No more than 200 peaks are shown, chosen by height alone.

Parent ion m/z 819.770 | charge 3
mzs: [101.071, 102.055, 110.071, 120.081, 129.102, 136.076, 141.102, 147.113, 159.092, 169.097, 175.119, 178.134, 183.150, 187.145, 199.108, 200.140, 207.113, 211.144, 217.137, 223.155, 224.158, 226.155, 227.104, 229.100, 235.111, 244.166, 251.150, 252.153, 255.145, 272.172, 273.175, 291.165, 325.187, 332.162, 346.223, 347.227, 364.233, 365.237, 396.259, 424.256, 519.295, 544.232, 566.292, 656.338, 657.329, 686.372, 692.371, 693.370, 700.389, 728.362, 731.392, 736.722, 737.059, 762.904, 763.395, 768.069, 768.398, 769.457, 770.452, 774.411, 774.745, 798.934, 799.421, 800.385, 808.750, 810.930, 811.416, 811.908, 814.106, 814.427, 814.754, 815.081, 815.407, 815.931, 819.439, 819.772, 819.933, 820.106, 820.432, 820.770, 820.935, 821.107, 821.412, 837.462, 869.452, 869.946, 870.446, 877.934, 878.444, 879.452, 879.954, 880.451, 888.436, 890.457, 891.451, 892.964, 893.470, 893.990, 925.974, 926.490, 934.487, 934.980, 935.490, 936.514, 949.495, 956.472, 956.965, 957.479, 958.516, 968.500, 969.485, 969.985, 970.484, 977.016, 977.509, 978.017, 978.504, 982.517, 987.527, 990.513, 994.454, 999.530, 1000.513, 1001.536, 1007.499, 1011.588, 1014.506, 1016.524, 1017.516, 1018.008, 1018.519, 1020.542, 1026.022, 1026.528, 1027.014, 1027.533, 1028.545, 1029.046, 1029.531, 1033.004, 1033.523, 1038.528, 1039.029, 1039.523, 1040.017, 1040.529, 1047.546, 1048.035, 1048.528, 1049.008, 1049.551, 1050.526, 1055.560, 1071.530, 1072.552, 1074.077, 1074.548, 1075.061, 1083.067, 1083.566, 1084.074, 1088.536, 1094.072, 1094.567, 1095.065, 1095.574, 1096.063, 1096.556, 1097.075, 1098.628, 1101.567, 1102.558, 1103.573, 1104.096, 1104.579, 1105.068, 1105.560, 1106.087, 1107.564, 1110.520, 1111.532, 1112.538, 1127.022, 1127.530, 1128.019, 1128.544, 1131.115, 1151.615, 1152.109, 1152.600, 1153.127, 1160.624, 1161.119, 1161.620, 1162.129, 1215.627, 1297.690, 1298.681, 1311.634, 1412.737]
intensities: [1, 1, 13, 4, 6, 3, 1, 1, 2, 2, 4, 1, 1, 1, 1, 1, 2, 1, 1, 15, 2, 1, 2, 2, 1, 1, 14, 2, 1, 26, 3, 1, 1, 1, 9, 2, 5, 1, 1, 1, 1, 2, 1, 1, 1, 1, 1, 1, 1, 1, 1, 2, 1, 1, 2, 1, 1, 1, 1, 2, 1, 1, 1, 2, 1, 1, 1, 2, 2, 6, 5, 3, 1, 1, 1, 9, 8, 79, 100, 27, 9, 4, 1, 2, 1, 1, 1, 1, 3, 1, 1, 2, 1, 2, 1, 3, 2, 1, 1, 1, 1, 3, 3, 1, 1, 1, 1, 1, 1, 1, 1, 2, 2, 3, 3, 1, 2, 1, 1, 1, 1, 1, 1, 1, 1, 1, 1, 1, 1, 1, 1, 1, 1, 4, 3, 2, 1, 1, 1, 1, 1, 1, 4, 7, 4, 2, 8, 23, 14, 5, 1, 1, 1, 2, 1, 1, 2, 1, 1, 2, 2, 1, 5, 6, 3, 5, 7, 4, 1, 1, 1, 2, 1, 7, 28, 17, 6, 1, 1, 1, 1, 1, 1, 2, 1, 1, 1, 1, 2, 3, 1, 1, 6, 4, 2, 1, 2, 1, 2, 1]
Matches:
  HILPEIPFREVMGFSERFPR (90%)
Modifications: none | Elemental formula: C114H173N31O28S | Monoisotopic mass: 2456.2787 Da | Cleavages seen: 7 of 19 | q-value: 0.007 | Organism: Akkermansia muciniphila | Observed mass: 2456.288 Da
Annotated peaks: imm E at 102.055; imm H at 110.071; imm F at 120.081; y1 at 175.119; a2 at 223.155; a2 13C at 224.158; b2 at 251.150; b2 13C at 252.153; y2-NH3 at 255.145; y2 at 272.172; y2 13C at 273.175; b3-H2O at 346.223; b3-H2O 13C at 347.227; b3 at 364.233; b3 13C at 365.237; y5-H2O at 686.372; p 3+ at 819.772; y14 2+ at 877.934; y15-NH3 2+ at 925.974; y15 2+ at 934.487; y17-H2O 2+ at 1038.528; y17-NH3 2+ at 1039.029; y17-NH3 2+ 13C at 1039.523; y17-NH3 2+ 13C2 at 1040.017; y17 2+ at 1047.546; y19-H2O 2+ at 1151.615; y19-NH3 2+ at 1152.109; y19 2+ at 1160.624

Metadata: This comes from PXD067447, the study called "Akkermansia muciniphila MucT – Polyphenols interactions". Species: Akkermansia muciniphila ATCC BAA-835. Recorded for this sample: strain: MucT (ATCC BAA-835); material: cells; medium: basal medium; treatment: vehicle control; time: 21 h. Protease for the digest: trypsin. Tandem mass spectra were obtained on Orbitrap Exploris 480 by means of HCD fragmentation.